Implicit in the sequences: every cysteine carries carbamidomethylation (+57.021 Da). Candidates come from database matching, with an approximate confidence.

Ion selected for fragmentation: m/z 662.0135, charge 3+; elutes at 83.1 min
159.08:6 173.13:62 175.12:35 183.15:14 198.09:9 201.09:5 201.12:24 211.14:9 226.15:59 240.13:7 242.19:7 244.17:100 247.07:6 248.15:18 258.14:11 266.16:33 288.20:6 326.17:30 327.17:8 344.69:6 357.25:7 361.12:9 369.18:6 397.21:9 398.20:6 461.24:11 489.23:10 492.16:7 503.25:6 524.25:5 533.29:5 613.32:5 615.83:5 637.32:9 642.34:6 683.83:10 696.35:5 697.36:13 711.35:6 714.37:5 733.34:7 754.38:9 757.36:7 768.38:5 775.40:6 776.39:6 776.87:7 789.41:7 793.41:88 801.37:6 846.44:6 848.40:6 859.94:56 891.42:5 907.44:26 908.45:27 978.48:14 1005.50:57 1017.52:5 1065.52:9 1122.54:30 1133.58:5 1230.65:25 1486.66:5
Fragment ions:
175.12: y1+ +R
524.25: y4+ +SFD
637.32: y5+ +L
397.21: y7++ +GV
908.45: y8+ +D
1005.50: y9+ +P
503.25: y9++
1133.58: y10+ +K
1230.65: y11+ +P
615.83: y11++
697.36: y12++ +Y
859.94: y15++ +PID
266.16: b2+ +HK
754.38: b6+
775.40: y7-H2O+
776.39: y7-NH3+
891.42: y8-NH3+
248.15: b2-H2O+
183.15: int PI-CO
211.14: int PI
226.15: int KP
326.17: int PID
369.18: int PDGV
398.20: int KPDG
489.23: int PIDY
Best match: HKPIDYPKPDGVLSFDR
Estimated confidence: almost certain, 99%
Modified residues: none; Formula: C91H138N24O26; Precursor mass error: -1.4 ppm; Intensity explained: 45%; Backbone bonds with an ion: 10 of 16; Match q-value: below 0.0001; Source protein: Electron transfer flavoprotein-ubiquinone oxidoreductase (SPO0316, Q5LXA0); Precursor neutral mass: 1983.019 Da
Probably co-isolated: SLGSANPYNMIR (2+, m/z 661.83): b2+ 201.12, b3+ 258.14, y2+ 288.20, y4+ 533.29, y5+ 696.35, y6+ 793.41, y7+ 907.44, y8+ 978.48, y9+ 1065.52, y10+ 1122.54

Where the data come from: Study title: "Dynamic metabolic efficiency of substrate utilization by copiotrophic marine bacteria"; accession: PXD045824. Organisms in this study: Alteromonas macleodii and Ruegeria pomeroyi DSS-3. The sample: strain: DSS-3; material: cells; medium: acetate. The proteins were cleaved with trypsin. What were the spectra measured on? Orbitrap Fusion.